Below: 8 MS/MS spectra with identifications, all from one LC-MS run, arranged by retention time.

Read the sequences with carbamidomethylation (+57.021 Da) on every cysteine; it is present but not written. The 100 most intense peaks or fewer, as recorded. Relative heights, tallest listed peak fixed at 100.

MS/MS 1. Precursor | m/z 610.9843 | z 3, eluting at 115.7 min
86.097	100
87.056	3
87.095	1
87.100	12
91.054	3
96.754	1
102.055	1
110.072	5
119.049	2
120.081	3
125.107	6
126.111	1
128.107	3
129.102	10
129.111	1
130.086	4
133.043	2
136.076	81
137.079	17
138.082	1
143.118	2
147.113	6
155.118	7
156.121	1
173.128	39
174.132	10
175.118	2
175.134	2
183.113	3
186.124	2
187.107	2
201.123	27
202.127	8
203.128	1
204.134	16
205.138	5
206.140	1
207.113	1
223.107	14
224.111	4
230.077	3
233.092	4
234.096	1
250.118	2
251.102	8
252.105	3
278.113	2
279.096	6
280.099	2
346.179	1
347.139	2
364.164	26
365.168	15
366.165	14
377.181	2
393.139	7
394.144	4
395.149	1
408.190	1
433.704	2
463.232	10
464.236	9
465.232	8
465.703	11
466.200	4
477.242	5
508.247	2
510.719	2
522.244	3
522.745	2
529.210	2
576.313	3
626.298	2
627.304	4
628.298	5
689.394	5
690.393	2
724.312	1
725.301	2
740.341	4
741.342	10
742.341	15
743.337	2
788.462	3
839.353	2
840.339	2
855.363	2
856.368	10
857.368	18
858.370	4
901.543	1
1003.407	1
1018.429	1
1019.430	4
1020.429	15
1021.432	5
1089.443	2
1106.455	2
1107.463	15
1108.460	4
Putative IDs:
1. M[Oxidation]DKSSIHDIVLVGGSTR (0.90)
Precursor error: +0.3 ppm
Peak identities: 175.118 y1 +R; 477.242 y5; 576.313 y6 +V; 689.394 y7 +L; 788.462 y8 +V; 901.543 y9 +I; 408.190 b7(2+); 465.703 b8(2+) +D; 522.244 b9(2+) +I; 86.097 imm L/I; 110.072 imm H; 87.100 imm L/I M+1; 522.745 b9(2+) M+1; 690.393 y7 M+1
Another precursor seems to contribute: LSYDNYVCGK, 2+, precursor 609.78. Ions: 147.113 y1; 201.123 b2; 204.134 y2; 364.164 y3; 463.232 y4; 626.298 y5; 740.341 y6; 855.363 y7; 1018.429 y8

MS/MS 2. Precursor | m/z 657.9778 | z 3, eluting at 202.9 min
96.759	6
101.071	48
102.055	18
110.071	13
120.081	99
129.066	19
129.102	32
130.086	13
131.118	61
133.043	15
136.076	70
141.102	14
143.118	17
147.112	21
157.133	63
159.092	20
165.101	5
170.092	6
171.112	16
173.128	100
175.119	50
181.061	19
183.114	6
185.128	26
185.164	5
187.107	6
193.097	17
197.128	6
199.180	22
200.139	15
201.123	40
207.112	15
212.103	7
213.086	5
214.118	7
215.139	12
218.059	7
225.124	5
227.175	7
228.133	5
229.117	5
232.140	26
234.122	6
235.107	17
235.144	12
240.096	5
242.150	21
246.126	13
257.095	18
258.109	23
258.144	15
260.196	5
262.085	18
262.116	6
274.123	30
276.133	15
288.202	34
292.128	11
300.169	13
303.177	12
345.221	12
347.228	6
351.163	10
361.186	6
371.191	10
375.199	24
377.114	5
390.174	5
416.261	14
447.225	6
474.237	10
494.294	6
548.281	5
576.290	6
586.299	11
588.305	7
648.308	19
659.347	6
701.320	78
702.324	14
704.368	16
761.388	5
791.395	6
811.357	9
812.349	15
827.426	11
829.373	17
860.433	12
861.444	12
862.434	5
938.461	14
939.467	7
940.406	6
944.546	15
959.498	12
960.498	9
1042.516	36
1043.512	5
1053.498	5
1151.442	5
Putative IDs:
1. SLGYAYVNFQQPNDAER (0.90)
Precursor error: -0.3 ppm
Peak identities: 175.119 y1 +R; 375.199 y3 +AE; 701.320 y6 +PND; 351.163 y6(2+); 829.373 y7 +Q; 201.123 b2 +SL; 258.144 b3 +G; 812.349 y7-NH3; 940.406 y8-NH3; 183.114 b2-H2O; 474.237 b5-H2O; 173.128 a2; 292.128 GYA internal; 361.186 VNF internal; 390.174 NFQ internal; 101.071 imm Q; 102.055 imm E; 120.081 imm F; 136.076 imm Y; 702.324 y6 M+1

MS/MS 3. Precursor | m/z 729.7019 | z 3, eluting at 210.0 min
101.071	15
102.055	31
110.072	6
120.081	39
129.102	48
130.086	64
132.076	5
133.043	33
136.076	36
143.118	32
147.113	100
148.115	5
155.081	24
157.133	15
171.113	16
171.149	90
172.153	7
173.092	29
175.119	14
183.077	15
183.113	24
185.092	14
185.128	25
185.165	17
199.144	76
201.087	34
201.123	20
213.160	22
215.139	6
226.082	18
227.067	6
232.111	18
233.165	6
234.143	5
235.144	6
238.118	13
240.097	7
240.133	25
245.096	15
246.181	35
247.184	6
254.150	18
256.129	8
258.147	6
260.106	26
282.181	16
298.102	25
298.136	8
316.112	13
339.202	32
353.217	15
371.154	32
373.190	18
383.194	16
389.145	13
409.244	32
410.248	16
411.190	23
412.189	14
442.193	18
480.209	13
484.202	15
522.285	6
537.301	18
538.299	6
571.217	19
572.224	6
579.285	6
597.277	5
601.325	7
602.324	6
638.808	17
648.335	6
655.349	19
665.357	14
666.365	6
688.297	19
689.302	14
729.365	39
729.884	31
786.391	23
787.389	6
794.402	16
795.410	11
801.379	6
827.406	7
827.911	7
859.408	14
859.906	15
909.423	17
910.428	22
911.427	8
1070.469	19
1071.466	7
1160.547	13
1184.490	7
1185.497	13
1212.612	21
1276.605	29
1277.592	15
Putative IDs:
1. VVISAPSADAPM[Oxidation]FVMGVNHTK (0.90)
Precursor error: -1.2 ppm
Peak identities: 147.113 y1 +K; 655.349 y6; 786.391 y7 +M; 1276.605 y11; 638.808 y11(2+); 859.408 y16(2+); 199.144 b2 +VV; 129.102 y1-H2O; 130.086 y1-NH3; 1212.612 y11-CH4SO; 827.406 y16-CH4SO(2+); 171.149 a2; 238.118 SAP-H2O internal; 256.129 SAP internal; 371.154 PSAD internal; 442.193 PSADA internal; 110.072 imm H; 120.081 imm F; 148.115 y1 M+1; 172.153 a2 M+1; 787.389 y7 M+1; 827.911 y16-CH4SO(2+) M+1; 859.906 y16(2+) M+1
Another precursor seems to contribute: EADLCVLAENCDEQQYVK, 3+, precursor 728.66. Ions: 201.087 b2; 246.181 y2; 316.112 b3; 409.244 y3; 537.301 y4; 665.357 y5; 688.297 b6; 794.402 y6; 801.379 b7

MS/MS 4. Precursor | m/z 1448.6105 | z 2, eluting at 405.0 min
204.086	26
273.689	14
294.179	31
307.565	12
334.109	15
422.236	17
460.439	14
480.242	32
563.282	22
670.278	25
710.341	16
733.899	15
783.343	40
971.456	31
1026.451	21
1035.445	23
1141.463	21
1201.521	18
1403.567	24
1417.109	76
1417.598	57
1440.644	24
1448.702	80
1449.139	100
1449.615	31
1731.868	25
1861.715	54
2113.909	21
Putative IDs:
1. STAGDTHLGGEDFDNNMVNFFM[Oxidation]GEFK (0.85)
2. STAGDTHLGGEDFDNNM[Oxidation]VNFFMGEFK (0.05)
These differ only in where the modification sits.
Precursor error: -1.8 ppm
Peak identities under the best match: 294.179 y2 +FK; 480.242 y4 +GE; 1035.445 y8; 670.278 b7; 783.343 b8 +L; 1026.451 b11 +GGE; 1141.463 b12 +D; 1403.567 b14 +FD; 563.282 y5-CH4SO; 710.341 y6-CH4SO; 971.456 y8-CH4SO

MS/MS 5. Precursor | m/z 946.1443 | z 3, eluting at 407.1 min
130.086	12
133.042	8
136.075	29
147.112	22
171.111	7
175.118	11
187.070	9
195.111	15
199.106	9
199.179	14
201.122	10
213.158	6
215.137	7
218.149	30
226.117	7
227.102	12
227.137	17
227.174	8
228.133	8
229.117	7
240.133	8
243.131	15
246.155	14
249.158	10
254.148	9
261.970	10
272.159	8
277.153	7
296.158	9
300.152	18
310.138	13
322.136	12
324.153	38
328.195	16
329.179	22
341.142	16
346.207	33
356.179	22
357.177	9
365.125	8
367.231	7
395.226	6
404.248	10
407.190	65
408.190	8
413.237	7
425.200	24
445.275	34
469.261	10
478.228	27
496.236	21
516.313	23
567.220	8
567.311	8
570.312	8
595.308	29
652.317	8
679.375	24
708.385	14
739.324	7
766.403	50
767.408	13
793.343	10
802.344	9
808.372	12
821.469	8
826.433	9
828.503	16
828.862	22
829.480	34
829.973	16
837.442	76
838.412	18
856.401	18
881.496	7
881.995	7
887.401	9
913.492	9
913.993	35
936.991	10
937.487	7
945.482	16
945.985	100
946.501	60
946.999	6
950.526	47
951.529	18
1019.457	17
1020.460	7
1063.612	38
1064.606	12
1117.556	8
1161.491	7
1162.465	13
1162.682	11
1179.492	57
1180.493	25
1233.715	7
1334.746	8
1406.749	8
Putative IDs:
1. EGIINDDVYCPPETAVLLASYAVQAK (0.99)
Precursor error: +3.9 ppm
Peak identities: 147.112 y1 +K; 218.149 y2 +A; 346.207 y3 +Q; 445.275 y4 +V; 516.313 y5 +A; 679.375 y6 +Y; 766.403 y7 +S; 837.442 y8 +A; 950.526 y9 +L; 1063.612 y10 +L; 1162.682 y11 +V; 1233.715 y12 +A; 1334.746 y13 +T; 187.070 b2 +EG; 300.152 b3 +I; 413.237 b4 +I; 856.401 b8; 1019.457 b9 +Y; 1179.492 b10 +C; 130.086 y1-NH3; 201.122 y2-NH3; 328.195 y3-H2O; 329.179 y3-NH3; 395.226 b4-H2O; 739.324 b7-H2O; 1161.491 b10-H2O; 1162.465 b10-NH3; 272.159 a3; 171.111 GI internal; 195.111 PP internal; 199.106 PE-CO internal; 199.179 II-CO internal; 213.158 VL internal; 227.102 PE internal; 227.174 II internal; 228.133 IN internal; 322.136 ASY internal; 324.153 PPE internal; 425.200 PPET internal; 496.236 PPETA internal; 595.308 PPETAV internal; 133.042 imm C(cam); 136.075 imm Y; 767.408 y7 M+1; 951.529 y9 M+1; 1020.460 b9 M+1; 1064.606 y10 M+1; 1180.493 b10 M+1

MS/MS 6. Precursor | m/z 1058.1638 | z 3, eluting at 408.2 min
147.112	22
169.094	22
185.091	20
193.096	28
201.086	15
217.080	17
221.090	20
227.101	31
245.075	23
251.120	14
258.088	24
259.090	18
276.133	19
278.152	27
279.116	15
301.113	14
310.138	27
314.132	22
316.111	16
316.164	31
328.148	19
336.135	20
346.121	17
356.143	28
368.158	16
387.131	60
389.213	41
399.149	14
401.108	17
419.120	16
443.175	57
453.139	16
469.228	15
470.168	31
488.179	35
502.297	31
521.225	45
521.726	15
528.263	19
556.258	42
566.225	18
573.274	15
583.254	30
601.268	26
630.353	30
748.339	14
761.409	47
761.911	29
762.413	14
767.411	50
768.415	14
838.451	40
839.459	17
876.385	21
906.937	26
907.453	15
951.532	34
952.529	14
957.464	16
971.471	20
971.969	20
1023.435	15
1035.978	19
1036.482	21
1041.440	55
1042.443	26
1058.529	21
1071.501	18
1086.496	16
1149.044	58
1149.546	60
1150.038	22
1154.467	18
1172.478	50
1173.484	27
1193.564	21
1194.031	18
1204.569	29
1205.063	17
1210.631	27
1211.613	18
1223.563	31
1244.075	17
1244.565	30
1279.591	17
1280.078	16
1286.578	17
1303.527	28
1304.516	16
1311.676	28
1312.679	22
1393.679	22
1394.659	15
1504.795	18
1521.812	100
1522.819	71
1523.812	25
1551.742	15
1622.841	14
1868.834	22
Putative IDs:
1. CPETLFQPAFIGMESAGIHETTYNSIMK (0.99)
Precursor error: -0.6 ppm
Peak identities: 147.112 y1 +K; 278.152 y2 +M; 957.464 y8; 1086.496 y9 +E; 1223.563 y10 +H; 1393.679 y12 +GI; 1551.742 y14 +SA; 1868.834 y17 +GME; 1149.044 y21(2+); 258.088 b2 +CP; 387.131 b3 +E; 488.179 b4 +T; 601.268 b5 +L; 748.339 b6 +F; 876.385 b7 +Q; 1204.569 y22-NH3(2+); 470.168 b4-H2O; 583.254 b5-H2O; 310.138 PET-H2O internal; 316.164 PAF internal; 328.148 PET internal; 389.213 LFQ internal; 1149.546 y21(2+) M+1; 1150.038 y21(2+) M+2; 1205.063 y22-NH3(2+) M+1

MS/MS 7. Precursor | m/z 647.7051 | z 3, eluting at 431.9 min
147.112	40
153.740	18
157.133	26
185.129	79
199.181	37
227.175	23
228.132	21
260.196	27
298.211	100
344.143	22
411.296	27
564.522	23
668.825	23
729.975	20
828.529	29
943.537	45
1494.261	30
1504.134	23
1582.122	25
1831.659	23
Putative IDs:
1. IAIIIDDMIDNLDLLLK (0.90)
Precursor error: +1.6 ppm
Peak identities: 147.112 y1 +K; 260.196 y2 +L; 828.529 y7; 943.537 y8 +D; 185.129 b2 +IA; 298.211 b3 +I; 411.296 b4 +I; 157.133 a2; 199.181 II-CO internal; 227.175 II internal; 228.132 NL internal; 344.143 IDD internal

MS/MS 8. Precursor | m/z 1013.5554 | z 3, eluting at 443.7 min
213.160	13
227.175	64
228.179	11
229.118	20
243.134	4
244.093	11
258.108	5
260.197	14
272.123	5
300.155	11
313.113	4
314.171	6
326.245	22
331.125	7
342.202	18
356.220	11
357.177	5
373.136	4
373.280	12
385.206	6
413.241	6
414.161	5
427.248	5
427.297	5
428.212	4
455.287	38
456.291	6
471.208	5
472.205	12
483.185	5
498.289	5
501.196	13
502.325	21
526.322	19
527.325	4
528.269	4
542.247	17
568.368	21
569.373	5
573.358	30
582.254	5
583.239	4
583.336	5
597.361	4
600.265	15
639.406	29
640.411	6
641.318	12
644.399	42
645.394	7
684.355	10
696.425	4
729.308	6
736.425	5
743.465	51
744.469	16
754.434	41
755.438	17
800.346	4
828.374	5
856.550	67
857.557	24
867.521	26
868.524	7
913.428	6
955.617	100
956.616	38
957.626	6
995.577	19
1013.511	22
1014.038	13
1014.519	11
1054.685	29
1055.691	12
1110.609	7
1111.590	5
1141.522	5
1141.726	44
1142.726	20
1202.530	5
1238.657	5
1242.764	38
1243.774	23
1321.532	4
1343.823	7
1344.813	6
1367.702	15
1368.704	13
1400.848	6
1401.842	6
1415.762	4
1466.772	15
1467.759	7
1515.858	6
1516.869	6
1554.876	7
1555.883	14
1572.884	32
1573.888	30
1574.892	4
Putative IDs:
1. ILVELADLQDQEVGDGTTSVVIVAAELLK (0.99)
Precursor error: +0.3 ppm
Peak identities: 260.197 y2 +LK; 373.280 y3 +L; 502.325 y4 +E; 573.358 y5 +A; 644.399 y6 +A; 743.465 y7 +V; 856.550 y8 +I; 955.617 y9 +V; 1054.685 y10 +V; 1141.726 y11 +S; 1242.764 y12 +T; 1343.823 y13 +T; 1400.848 y14 +G; 1515.858 y15 +D; 1572.884 y16 +G; 227.175 b2 +IL; 326.245 b3 +V; 455.287 b4 +E; 568.368 b5 +L; 639.406 b6 +A; 754.434 b7 +D; 867.521 b8 +L; 995.577 b9 +Q; 1110.609 b10 +D; 1238.657 b11 +Q; 1367.702 b12 +E; 1466.772 b13 +V; 1554.876 y16-H2O; 736.425 b7-H2O; 213.160 LV internal; 229.118 VE internal; 243.134 EL internal; 244.093 QD internal; 258.108 QE internal; 272.123 VGD internal; 300.155 LAD internal; 314.171 ELA internal; 331.125 GDGT internal; 342.202 LVE internal; 356.220 ELL internal; 357.177 DLQ internal; 373.136 DQE internal; 385.206 AAEL internal; 413.241 VELA internal; 428.212 ADLQ internal; 472.205 DLQD internal; 501.196 QDQE internal; 228.179 b2 M+1; 456.291 b4 M+1; 569.373 b5 M+1; 640.411 b6 M+1; 744.469 y7 M+1; 755.438 b7 M+1; 857.557 y8 M+1; 868.524 b8 M+1; 956.616 y9 M+1; 957.626 y9 M+2; 1055.691 y10 M+1; 1142.726 y11 M+1; 1243.774 y12 M+1; 1368.704 b12 M+1; 1401.842 y14 M+1; 1516.869 y15 M+1; 1573.888 y16 M+1; 1574.892 y16 M+2

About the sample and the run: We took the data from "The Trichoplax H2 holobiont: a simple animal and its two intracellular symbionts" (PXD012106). The sample under study is from Trichoplax sp. H2. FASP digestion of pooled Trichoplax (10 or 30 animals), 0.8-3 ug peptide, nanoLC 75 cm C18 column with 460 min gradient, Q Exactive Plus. Experimental condition: material: whole animals. The protease here was trypsin. Fragment ions were generated by HCD.